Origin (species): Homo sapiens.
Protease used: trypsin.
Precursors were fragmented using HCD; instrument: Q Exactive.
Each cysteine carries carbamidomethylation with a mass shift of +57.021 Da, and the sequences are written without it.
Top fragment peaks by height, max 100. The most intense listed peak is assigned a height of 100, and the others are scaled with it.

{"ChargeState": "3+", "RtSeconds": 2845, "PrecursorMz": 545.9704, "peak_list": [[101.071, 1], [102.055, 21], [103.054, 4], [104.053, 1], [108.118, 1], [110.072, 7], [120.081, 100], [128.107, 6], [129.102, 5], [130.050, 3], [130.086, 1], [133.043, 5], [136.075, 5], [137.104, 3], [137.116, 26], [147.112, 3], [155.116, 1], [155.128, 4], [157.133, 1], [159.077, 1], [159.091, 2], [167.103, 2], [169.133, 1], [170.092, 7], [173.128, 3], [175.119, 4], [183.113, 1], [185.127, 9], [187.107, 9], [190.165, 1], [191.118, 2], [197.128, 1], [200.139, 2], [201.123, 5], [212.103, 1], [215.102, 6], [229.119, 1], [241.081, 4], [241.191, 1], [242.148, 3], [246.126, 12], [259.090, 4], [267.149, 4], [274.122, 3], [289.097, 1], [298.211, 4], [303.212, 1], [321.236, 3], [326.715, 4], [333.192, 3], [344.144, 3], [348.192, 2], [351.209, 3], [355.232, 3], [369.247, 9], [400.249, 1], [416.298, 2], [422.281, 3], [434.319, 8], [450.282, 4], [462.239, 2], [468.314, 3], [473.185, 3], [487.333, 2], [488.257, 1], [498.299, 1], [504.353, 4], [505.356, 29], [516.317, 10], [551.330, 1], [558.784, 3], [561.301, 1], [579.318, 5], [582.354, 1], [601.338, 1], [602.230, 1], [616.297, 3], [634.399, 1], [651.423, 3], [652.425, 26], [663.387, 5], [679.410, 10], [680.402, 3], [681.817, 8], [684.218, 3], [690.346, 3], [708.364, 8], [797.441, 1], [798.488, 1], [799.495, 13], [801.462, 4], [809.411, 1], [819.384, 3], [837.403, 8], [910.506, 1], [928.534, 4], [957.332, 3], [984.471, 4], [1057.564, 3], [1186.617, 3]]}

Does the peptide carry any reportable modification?
Yes. On the peptide: a heavy SILAC label on K1, a heavy SILAC label on R12 and a heavy SILAC label on K13.

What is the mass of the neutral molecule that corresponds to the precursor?
From (m/z − 1.00728) × 3 we get 1634.889 Da.

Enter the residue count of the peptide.
A total of 13 residues.

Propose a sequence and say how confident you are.
K[+8.0142]VDVEEEFFALR[+10.0083]K[+8.0142]
Match confidence: 0.99

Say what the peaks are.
{"imm E": 102.055, "imm F": 120.081, "y1-18": 137.116, "y1": 155.128, "int AL-28": 157.133, "b3-18^2": 167.103, "int AL": 185.127, "int VD-28": 187.107, "int VE-28": 201.123, "int VD": 215.102, "int VE": 229.119, "int EE-18": 241.081, "int EE": 259.090, "y2": 321.236, "y5^2": 326.715, "int DVE": 344.144, "b3": 351.209, "y6^2": 400.249, "a4": 422.281, "y3": 434.319, "b4": 450.282, "int DVEE": 473.185, "y4": 505.356, "b5": 579.318, "y5": 652.425, "b6-18": 690.346, "b6": 708.364, "y6": 799.495, "a7": 809.411, "b7-18": 819.384, "b7": 837.403, "y7": 928.534, "b8": 984.471, "y8": 1057.564, "y9": 1186.617}

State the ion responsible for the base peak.
m/z: 120.081 | Ion: imm F | Description: the immonium ion of phenylalanine

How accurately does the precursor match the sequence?
Calc. m/z 545.9699, error +0.9 ppm.